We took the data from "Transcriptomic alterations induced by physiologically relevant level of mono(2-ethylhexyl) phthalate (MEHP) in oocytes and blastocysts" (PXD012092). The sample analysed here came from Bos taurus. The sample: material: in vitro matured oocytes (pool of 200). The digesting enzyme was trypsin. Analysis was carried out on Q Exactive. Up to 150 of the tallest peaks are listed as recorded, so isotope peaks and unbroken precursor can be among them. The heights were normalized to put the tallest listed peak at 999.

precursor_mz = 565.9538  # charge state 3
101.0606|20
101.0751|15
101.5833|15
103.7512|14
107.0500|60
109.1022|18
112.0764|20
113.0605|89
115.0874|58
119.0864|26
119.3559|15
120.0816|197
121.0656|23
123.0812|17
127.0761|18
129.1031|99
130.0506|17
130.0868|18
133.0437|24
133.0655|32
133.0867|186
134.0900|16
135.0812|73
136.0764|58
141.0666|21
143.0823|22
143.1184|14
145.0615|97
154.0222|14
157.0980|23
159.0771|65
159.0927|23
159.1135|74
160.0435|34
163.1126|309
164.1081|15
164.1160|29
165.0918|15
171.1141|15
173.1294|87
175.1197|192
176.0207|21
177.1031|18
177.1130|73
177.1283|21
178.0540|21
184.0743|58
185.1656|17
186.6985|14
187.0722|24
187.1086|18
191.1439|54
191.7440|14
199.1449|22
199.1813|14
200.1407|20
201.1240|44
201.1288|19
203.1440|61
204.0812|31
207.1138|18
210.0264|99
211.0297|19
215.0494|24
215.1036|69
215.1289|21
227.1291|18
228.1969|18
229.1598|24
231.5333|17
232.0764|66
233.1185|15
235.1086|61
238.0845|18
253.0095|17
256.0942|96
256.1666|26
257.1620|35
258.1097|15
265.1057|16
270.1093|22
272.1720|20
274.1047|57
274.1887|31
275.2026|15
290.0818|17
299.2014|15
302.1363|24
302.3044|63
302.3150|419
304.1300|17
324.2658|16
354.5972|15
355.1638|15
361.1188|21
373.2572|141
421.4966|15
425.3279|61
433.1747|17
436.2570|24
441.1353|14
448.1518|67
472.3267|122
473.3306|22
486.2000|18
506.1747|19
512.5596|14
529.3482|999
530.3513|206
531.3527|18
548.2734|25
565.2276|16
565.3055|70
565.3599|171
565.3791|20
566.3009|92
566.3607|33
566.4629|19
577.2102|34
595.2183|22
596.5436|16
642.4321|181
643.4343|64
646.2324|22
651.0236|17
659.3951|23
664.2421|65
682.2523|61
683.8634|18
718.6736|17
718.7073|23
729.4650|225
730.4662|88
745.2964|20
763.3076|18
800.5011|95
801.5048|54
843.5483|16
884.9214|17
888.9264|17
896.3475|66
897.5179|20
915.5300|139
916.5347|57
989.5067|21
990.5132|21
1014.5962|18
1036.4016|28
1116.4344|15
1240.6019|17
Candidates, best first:
#1 AC[+57.0215]ESFSVDASLGVVVR | very high
Calculated mass: 1694.8298 Da; Error: +5.8 ppm; Protein's organism: Bos taurus; Observed mass: 1694.840 Da
Fragment matches:
120.0816	imm F
129.1031	int(GV-28)
133.0437	imm C(cam)
141.0666	int(AS-18)
143.1184	int(LG-28)
157.0980	int(GV)
159.0771	int(AS)
159.1135	int(SV-28)
171.1141	int(LG)
173.1294	int(SL-28)
175.1197	y1
187.0722	int(DA)
187.1086	int(SV)
199.1449	int(VV)
201.1240	int(SL)
204.0812	a2
207.1138	int(SF-28)
215.1036	int(VD)
232.0764	b2
235.1086	int(SF)
256.0942	int(DAS-18)
256.1666	int(GVV)
257.1620	y2-17
274.1047	int(DAS)
274.1887	y2
290.0818	int(C[+57.0215]E)
302.1363	int(SVD)
361.1188	b3
373.2572	y3
448.1518	b4
472.3267	y4
473.3306	y4 iso1
529.3482	y5
530.3513	y5 iso1
531.3527	y5 iso2
577.2102	b5-18
595.2183	b5
642.4321	y6
643.4343	y6 iso1
664.2421	b6-18
682.2523	b6
729.4650	y7
730.4662	y7 iso1
763.3076	b7-18
800.5011	y8
801.5048	y8 iso1
896.3475	b8
897.5179	y9-18
915.5300	y9
916.5347	y9 iso1
1014.5962	y10
1036.4016	b10-18